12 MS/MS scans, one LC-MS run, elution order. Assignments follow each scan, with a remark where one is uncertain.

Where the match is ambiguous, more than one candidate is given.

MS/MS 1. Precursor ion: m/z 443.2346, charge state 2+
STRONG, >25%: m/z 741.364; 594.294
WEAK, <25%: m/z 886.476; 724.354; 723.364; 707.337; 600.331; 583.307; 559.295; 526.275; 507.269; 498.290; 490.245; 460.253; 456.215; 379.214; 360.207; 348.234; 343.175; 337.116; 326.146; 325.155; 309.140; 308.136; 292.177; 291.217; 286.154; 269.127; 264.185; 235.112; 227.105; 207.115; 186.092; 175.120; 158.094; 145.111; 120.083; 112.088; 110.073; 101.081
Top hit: no reliable match
Precursor neutral mass: 884.455 Da

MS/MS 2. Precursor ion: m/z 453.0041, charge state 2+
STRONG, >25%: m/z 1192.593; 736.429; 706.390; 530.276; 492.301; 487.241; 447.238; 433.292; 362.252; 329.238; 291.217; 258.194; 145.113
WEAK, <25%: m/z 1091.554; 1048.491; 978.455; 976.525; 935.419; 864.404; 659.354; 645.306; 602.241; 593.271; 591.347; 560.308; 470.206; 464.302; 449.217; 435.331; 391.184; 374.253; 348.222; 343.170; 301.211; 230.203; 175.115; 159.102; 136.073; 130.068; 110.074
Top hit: no peptide assigned
Precursor neutral mass: 903.994 Da

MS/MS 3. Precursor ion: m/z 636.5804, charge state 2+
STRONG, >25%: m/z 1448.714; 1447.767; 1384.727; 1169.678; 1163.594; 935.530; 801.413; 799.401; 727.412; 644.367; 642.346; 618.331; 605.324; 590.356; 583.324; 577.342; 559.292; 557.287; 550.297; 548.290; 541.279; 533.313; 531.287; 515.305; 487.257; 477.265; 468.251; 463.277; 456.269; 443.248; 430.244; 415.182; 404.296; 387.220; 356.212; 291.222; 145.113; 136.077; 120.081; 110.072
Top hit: unknown
Precursor neutral mass: 1271.146 Da

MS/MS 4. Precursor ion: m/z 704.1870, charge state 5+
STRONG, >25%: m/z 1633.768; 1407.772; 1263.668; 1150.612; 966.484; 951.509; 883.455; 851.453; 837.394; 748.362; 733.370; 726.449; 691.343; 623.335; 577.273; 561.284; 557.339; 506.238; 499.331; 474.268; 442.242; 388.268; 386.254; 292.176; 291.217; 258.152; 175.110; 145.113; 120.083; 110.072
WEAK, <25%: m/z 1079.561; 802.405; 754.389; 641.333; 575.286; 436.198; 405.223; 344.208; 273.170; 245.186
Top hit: none found
Precursor neutral mass: 3515.899 Da

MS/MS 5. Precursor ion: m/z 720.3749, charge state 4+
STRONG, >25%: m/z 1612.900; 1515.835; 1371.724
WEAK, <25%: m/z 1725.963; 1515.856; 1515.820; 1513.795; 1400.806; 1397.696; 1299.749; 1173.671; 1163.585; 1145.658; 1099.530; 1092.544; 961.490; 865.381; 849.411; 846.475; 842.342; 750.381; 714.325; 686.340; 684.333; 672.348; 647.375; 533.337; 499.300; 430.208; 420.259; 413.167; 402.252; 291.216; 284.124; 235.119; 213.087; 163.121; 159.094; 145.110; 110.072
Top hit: [+144.1021]-GIIFVEGPDDIM[+15.9949]ILEAGFEDILRR
Posterior probability: 45%
Runners-up: [+144.1021]-DHHRLVK[+144.1021]ESGM[+15.9949]AHFVPYANLPR [10%]; [+144.1021]-NTDEIGLEAGSLRELLGHQNLADIR [5%]
The fragments do not clearly separate these candidates.
Precursor neutral mass: 2877.470 Da
Matched peaks, assuming the first:
- 145.110: whole tag
- 846.475: y14++
- 961.490: y16++

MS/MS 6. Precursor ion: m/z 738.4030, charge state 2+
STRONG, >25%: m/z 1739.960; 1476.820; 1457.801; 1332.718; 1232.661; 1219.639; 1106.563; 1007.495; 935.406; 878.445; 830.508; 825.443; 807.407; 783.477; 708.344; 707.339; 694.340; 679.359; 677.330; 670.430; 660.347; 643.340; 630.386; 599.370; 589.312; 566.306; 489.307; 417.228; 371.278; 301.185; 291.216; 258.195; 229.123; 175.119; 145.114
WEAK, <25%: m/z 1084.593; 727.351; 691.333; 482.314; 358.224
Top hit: unknown
Precursor neutral mass: 1474.791 Da

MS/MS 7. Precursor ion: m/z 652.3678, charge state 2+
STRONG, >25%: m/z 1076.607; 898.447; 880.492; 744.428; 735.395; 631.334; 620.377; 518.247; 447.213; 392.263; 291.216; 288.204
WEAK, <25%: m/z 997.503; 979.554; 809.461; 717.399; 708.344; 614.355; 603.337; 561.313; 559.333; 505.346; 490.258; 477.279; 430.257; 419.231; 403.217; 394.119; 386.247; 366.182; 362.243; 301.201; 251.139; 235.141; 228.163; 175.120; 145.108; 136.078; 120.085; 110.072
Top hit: unidentified
Precursor neutral mass: 1302.721 Da

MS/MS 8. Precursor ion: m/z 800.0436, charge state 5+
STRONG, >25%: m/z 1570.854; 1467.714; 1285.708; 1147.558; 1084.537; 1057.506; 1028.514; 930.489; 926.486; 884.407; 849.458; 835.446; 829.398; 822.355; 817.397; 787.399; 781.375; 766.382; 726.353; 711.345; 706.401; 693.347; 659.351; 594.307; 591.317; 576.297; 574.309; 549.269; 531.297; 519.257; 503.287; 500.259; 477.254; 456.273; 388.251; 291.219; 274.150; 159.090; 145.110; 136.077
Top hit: unknown
Precursor neutral mass: 3995.182 Da

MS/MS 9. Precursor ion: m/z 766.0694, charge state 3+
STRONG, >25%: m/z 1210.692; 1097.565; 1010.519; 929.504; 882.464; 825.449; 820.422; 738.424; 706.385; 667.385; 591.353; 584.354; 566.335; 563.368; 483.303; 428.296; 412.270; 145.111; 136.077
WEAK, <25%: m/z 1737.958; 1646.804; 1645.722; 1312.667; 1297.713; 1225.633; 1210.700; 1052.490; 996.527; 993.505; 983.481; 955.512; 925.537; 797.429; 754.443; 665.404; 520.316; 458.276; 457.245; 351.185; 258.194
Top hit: no confident match
Precursor neutral mass: 2295.186 Da

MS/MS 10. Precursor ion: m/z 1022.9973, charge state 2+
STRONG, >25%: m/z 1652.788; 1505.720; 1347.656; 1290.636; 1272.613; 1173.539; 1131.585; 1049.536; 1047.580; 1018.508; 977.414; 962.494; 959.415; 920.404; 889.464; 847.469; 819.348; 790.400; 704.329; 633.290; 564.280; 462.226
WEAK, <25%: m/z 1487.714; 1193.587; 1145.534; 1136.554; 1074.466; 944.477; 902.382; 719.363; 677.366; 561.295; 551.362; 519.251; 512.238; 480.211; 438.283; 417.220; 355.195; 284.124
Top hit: no reliable match
Precursor neutral mass: 2043.980 Da

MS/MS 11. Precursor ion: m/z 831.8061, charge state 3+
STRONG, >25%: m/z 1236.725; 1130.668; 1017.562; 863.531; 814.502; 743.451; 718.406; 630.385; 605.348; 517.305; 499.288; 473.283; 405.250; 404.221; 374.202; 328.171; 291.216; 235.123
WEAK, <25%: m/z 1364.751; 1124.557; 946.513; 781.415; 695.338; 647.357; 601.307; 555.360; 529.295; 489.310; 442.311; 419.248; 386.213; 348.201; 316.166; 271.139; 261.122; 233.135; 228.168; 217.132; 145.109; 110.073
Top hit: [+144.1021]-ASTLLLAPFAPHIAEVLWQK[+144.1021]
Posterior probability: 90%
Intensity explained: 49%
Precursor neutral mass: 2492.396 Da
Matched peaks:
- 110.073: imm(H)
- 145.109: whole tag
- 291.216: y1+
- 348.201: int. PHI
- 386.213: b3-H2O+
- 404.221: b3+
- 489.310: a4+
- 499.288: b4-H2O+
- 517.305: b4+
- 605.348: y3+
- 630.385: b5+
- 718.406: y11++
- 814.502: b7+
- 1017.562: y7+
- 1130.668: y8+
- 1364.751: y10+

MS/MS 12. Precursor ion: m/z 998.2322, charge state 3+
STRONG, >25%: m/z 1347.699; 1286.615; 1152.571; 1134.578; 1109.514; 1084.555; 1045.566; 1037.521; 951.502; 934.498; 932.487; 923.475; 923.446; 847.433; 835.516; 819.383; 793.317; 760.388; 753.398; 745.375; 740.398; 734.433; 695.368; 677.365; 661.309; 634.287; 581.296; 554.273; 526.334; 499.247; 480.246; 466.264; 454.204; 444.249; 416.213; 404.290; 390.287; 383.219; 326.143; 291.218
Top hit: none found
Precursor neutral mass: 2991.675 Da

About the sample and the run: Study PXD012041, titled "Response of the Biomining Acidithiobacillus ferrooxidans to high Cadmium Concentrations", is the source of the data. Sample: Acidithiobacillus ferrooxidans ATCC 53993. Recorded for this sample: strain: ATCC 53993; material: cells; itraq mix: control (114), adapted to 100 mM CdSO4 (115), 60 min shock in 75 mM CdSO4 (116). The digest was prepared with trypsin. Instrument for these spectra: TripleTOF 5600.